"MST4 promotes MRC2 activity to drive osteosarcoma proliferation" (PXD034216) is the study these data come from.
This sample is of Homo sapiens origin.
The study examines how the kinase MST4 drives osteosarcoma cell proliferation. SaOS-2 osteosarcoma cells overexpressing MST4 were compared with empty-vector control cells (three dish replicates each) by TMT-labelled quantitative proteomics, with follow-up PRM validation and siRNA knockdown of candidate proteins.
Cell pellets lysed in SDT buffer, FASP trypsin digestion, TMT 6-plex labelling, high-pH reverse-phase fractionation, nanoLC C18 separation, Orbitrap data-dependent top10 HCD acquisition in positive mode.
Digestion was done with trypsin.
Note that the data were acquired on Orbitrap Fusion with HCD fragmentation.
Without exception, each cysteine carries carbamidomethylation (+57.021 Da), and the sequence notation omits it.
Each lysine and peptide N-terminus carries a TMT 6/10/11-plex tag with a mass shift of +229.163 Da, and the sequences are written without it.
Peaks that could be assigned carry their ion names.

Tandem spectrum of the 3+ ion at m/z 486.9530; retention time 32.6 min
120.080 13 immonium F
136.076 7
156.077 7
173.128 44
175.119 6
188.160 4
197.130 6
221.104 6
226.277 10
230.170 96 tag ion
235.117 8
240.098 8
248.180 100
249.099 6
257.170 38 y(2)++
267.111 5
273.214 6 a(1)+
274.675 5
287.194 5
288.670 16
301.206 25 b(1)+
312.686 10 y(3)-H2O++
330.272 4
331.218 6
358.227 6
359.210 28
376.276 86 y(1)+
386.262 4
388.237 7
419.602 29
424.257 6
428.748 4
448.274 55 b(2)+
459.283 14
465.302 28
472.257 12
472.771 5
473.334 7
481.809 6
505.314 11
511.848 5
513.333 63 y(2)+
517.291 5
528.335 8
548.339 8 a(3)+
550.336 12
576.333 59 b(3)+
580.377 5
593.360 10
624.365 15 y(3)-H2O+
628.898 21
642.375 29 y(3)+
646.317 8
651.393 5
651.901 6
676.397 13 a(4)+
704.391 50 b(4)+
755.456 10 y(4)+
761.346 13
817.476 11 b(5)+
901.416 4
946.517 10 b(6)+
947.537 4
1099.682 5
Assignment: AFQQLEHK
Estimated probability: 99%
Modified residues: only the fixed ones
Formula: C61[13C]8H109N15[15N]2O17
Calculated monoisotopic mass: 1457.8396 Da
Error: -1.7 ppm
Bonds covered: 7 of 7
Protein: Testis-specific Y-encoded-like protein 1 (TSPYL1, Q9H0U9)
Position in protein: 249-256
Precursor neutral mass: 1457.837 Da
Order taken from the database: none